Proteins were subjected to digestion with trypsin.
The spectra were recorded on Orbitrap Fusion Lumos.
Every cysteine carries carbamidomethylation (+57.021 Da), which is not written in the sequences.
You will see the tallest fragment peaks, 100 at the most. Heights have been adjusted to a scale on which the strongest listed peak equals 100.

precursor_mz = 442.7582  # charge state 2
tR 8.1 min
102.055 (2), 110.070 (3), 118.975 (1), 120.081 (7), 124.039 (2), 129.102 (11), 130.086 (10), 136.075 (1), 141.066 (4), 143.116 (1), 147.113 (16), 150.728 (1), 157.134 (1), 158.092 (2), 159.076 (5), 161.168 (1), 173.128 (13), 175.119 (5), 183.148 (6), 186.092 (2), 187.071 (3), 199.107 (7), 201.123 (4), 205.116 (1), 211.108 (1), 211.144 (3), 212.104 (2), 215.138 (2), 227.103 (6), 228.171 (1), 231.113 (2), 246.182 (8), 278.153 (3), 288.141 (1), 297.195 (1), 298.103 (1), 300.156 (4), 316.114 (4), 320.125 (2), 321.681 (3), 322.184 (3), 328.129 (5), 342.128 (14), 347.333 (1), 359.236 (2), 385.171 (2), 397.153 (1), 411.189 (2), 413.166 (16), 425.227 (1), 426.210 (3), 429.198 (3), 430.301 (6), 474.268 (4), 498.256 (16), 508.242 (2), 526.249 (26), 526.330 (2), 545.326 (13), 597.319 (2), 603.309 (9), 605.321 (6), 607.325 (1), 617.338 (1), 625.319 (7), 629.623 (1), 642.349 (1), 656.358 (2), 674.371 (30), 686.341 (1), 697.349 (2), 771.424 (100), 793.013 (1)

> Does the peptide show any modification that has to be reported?
No modification to report.

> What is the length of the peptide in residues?
8 residues.

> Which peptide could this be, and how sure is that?
LPEDALVK [very high]

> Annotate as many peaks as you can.
imm E 102.06 | y1-H2O+ 129.10 | y1-NH3+ 130.09 | y1+ 147.11 | internal DA-CO 159.08 | a2+ 183.15 | internal DA 187.07 | internal PE-CO 199.11 | b2+ 211.14 | internal PE 227.10 | y2-H2O+ 228.17 | y2+ 246.18 | internal EDA-H2O 298.10 | internal DAL 300.16 | internal EDA 316.11 | internal PED 342.13 | internal PEDA 413.17 | internal EDAL 429.20 | y4+ 430.30 | a5+ 498.26 | b5-H2O+ 508.24 | b5+ 526.25 | y5+ 545.33 | internal PEDALV 625.32 | y6-H2O+ 656.36 | y6+ 674.37 | y7+ 771.42

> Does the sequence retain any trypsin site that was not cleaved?
The peptide contains none.

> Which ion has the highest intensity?
The ion y7+ gives the peak at m/z 771.424; it corresponds to the last 7 residues (PEDALVK), charge 1+.